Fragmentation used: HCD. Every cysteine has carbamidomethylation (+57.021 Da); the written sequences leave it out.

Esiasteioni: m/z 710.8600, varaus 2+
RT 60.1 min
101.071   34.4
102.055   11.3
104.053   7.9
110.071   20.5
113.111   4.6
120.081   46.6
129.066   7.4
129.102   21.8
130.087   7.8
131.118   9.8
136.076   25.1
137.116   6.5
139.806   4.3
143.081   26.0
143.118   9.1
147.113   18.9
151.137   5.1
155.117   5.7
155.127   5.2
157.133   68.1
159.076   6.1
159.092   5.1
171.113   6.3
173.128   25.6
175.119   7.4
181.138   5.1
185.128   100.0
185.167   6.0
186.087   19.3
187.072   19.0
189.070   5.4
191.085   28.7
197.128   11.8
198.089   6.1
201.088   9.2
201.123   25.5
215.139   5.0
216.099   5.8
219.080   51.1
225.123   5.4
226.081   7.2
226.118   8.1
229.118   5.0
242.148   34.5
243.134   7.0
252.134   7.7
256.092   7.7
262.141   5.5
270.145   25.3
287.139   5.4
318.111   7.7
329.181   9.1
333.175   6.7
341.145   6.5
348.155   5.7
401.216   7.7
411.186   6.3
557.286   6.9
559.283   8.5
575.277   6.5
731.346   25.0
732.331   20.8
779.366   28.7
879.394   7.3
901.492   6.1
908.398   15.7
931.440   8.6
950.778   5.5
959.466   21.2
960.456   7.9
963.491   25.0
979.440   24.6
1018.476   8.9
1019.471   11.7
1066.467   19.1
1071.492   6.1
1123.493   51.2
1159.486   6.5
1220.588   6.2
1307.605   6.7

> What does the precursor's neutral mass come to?
1419.705 Da; that is (m/z − 1.00728) times 2.

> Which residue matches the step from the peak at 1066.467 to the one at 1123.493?
The step is 57.026; glycine (G) has residue mass 57.021 and matches it.

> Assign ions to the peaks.
147.113 (y1), 262.141 (y2), 333.175 (y3), 575.277 (y5), 779.366 (y7), 908.398 (y8), 979.440 (y9), 1066.467 (y10), 1123.493 (y11), 1307.605 (y13), 185.128 (b2), 960.456 (b10), 129.102 (y1-H2O), 130.087 (y1-NH3), 1071.492 (b11-NH3), 157.133 (a2), 242.148 (AIG internal), 329.181 (AIGS internal), 101.071 (imm Q), 102.055 (imm E), 120.081 (imm F)

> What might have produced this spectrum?
IAIGSAEGFNQADK
Probability: 0.99

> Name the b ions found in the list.
b2 and b10.

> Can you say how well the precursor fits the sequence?
Using the theoretical m/z of 710.8570, one obtains an error of +4.2 ppm.